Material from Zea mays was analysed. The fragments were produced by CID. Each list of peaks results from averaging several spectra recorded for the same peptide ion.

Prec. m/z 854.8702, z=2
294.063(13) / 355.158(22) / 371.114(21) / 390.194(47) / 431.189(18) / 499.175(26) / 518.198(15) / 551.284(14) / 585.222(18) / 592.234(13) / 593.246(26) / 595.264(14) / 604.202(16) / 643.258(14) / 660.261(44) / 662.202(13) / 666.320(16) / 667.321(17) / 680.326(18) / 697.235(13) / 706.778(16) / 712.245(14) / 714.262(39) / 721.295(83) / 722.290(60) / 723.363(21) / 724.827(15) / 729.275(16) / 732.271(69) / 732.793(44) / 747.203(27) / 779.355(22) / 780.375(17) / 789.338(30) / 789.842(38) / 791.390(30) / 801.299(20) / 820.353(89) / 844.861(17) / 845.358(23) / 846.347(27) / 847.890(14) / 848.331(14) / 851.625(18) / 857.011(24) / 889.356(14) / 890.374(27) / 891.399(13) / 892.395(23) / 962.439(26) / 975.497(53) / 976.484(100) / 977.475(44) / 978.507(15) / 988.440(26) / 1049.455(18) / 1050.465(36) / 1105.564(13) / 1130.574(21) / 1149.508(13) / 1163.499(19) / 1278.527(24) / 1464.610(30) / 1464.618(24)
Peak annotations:
390.194: y4+
592.234: y6+
721.295: y7+
820.353: y8+
891.399: y9+
962.439: y10+
1049.455: y11+
1163.499: y12+
1278.527: y13+
1464.610: y15+
732.793: y15++
789.338: y16++
431.189: b4+
660.261: b6+
889.356: b9+
988.440: b10+
729.275: b7-H2O+
801.299: b8-NH3+
846.347: prec-NH3++
722.290: y7+ isotope
789.842: y16++ isotope
Proposed peptide: MIGEDNSAAVESDGADK
Reliability: 99%
PTMs: none | Formula: C67H109N19O31S | Calculated monoisotopic mass: 1707.7258 Da | Matched intensity: 41% | Bond coverage: 11 of 16